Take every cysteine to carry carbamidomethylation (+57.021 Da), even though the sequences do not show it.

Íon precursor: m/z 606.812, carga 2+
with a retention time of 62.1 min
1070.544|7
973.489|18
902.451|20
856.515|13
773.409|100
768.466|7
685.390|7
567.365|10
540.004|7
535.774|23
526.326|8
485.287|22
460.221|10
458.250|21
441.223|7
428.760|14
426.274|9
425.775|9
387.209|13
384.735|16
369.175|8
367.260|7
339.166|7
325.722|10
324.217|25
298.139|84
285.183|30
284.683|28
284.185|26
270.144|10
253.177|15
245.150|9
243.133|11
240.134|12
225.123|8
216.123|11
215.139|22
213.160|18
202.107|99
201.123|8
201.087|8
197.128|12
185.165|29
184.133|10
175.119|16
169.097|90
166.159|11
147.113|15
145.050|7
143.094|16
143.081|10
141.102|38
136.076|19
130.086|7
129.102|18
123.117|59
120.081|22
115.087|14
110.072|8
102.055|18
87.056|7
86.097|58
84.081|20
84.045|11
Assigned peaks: 175.119 = y1 +R; 458.250 = y3 +PW; 773.409 = y6 +PAF; 387.209 = y6++; 902.451 = y7 +E; 973.489 = y8 +A; 1070.544 = y9 +P; 535.774 = y9++; 143.081 = b2 +AA; 240.134 = b3 +P; 441.223 = y3-NH3; 115.087 = a2; 298.139 = internal-PAE; 369.175 = internal-APAE; 84.045 = imm E-H2O; 102.055 = imm E; 120.081 = imm F
Putative peptide: AAPAEPAFPWR
Match confidence: 0.99
Mods: none | Molecular formula: C58H81N15O14 | Monoisotopic mass: 1211.6087 Da | Bonds covered: 6 of 10 | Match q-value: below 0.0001 | Precursor neutral mass: 1211.609 Da

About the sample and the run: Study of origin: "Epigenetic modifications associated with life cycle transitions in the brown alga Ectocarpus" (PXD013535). Biological source: Ectocarpus siliculosus. The sample: strain: Ec32; material: histones from isolated nuclei; extract: acid-extracted histones, SDS-PAGE gel band, protease digest. Protease: trypsin. The measurements used Q Exactive HF-X as the mass spectrometer and HCD for fragmentation.